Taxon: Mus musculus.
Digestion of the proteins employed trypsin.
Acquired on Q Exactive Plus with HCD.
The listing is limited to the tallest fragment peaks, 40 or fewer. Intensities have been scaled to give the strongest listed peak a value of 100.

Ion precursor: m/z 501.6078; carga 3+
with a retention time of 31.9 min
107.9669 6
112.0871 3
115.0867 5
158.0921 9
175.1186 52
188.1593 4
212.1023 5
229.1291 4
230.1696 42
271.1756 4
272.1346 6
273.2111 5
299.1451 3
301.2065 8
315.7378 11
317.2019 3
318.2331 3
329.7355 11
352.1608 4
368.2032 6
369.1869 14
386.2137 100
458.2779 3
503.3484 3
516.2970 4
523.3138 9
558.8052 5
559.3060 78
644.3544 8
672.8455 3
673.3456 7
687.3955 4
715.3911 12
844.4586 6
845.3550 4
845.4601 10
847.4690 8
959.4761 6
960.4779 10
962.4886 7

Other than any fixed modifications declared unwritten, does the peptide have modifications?
Yes, list a TMT 6/10/11-plex tag on the N-terminus, a TMT 6/10/11-plex tag on K2 and carbamidomethylation on C4.

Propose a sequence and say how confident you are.
- (tmt)-AK(tmt)PC(cam)SDPNR	0.98

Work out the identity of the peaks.
386.21 -> y3 | 559.31 -> b6^2 | 175.12 -> y1 | 230.17 -> tag ion | 369.19 -> y3-NH3 | 329.74 -> b2^2 | 158.09 -> y1-NH3 | 301.21 -> b1 | 368.20 -> y3-H2O | 272.13 -> y2-NH3 | 212.10 -> internal-PN | 273.21 -> a1 | 845.36 -> y7 | 458.28 -> b4^2 | 112.09 -> immonium R-NH3

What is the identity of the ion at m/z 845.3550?
m/z: 845.3550 | Ion: y7 | Description: the last 7 residues (PCSDPNR), charge 1+